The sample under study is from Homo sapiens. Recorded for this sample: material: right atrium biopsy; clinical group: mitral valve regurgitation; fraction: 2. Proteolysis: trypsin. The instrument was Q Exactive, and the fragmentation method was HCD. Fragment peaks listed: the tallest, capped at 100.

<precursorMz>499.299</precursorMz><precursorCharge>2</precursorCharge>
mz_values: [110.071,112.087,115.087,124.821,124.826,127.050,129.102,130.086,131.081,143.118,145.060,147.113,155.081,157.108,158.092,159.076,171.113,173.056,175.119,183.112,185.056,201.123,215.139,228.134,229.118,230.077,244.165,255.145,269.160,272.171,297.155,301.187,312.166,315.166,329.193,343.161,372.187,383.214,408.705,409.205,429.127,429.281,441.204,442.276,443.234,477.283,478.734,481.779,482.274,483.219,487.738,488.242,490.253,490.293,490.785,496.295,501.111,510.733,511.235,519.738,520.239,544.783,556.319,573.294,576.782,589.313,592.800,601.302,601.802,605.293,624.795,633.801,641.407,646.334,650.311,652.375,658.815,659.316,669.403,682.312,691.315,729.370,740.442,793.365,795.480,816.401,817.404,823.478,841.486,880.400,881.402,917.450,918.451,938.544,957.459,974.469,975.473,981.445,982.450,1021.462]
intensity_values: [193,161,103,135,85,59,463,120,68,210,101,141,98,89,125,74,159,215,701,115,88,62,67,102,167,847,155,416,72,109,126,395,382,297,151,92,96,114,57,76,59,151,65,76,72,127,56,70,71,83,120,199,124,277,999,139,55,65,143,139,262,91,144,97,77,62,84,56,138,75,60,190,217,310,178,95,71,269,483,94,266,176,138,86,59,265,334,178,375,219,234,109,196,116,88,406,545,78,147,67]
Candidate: RTGQLLPGR (near certain)
PTMs: none; Elemental formula: C42H76N16O12; Calculated monoisotopic mass: 996.5829 Da; Share of listed intensity explained: 27%; Bonds covered: 6 of 8; Source protein: Carotenoid-cleaving dioxygenase, mitochondrial (BCO2, Q9BYV7); Protein positions: 339-347; Observed mass: 996.583 Da; Stretches of unproven order: G3-Q4, P7-G8
Explained peaks: imm(R-NH3) at 112.087, y1-H2O at 157.108, y1-NH3 at 158.092, y1 at 175.119, y3-NH3 at 312.166, y3 at 329.193, y4 at 442.276, b4 at 443.234, precursor-H2O++ at 490.293, precursor-NH3++ at 490.785, b5 at 556.319, a6 at 641.407, b6-NH3 at 652.375, b6 at 669.403, y7 at 740.442, a8 at 795.480, b8 at 823.478, y8 at 841.486